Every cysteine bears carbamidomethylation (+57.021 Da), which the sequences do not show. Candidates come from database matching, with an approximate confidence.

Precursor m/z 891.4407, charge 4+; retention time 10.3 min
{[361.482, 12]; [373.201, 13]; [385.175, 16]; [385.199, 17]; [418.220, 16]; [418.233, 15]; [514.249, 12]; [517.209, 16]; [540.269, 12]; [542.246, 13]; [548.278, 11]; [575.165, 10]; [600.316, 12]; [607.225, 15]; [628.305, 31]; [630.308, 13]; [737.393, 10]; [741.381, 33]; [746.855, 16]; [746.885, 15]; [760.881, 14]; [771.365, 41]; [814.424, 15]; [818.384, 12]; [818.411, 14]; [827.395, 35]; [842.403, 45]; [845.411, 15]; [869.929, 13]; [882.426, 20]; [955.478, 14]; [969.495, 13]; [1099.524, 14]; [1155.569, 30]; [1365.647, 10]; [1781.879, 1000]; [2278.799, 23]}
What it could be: none found
Precursor neutral mass: 3561.734 Da

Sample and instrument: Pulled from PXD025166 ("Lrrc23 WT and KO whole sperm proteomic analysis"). The biological material was derived from Mus musculus. Protease for the digest: trypsin. The experiment used timsTOF Pro as its mass spectrometer.